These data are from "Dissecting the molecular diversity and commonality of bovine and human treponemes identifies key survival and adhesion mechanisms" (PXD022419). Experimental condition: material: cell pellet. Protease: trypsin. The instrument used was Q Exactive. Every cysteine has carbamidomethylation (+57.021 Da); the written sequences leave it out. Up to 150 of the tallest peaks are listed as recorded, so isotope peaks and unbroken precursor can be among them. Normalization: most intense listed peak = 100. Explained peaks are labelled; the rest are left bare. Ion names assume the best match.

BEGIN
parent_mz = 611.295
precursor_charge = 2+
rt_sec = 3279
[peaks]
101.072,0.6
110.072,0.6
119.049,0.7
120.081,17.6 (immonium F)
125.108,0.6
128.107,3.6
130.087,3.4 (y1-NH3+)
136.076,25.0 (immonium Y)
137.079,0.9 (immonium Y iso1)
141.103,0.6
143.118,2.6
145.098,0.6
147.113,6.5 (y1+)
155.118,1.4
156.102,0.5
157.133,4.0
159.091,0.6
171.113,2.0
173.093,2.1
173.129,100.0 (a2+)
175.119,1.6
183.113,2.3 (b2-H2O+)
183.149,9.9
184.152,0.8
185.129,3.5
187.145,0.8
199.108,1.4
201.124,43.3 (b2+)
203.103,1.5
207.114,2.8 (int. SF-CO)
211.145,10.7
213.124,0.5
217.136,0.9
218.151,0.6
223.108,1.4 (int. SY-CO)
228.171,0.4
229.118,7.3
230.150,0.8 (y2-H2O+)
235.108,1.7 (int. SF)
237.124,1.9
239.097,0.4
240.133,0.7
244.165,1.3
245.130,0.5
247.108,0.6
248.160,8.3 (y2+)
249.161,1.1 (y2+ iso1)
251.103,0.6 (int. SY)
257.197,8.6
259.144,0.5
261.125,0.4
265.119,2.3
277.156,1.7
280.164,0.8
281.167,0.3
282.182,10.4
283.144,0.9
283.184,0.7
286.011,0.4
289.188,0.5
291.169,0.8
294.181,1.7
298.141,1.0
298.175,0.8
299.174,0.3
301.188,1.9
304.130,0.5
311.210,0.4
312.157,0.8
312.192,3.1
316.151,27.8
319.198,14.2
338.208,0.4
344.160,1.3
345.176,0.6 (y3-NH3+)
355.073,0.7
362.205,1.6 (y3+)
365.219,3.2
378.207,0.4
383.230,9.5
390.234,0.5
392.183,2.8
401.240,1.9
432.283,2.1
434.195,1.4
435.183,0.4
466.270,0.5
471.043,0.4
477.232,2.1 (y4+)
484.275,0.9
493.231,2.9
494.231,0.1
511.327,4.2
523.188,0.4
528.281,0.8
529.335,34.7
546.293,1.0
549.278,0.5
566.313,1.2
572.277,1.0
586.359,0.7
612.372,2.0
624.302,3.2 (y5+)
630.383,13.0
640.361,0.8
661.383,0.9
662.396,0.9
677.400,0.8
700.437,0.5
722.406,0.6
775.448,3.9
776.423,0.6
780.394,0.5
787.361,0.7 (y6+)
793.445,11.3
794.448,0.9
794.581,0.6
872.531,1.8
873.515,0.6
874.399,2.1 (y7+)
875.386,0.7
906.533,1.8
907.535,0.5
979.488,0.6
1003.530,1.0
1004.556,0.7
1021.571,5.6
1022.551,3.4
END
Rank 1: LSFSYFDNTK - firm
Mods: none; Elemental formula: C57H80N12O18; Monoisotopic mass: 1220.5714 Da; Bond coverage: 8 of 9
Looks chimeric with: SLDLYTPLATK, 2+, precursor 611.34. Ions: 316.15 -> b3+; 319.20 -> y3+; 432.28 -> y4+; 529.34 -> y5+; 630.38 -> y6+; 793.45 -> y7+; 906.53 -> y8+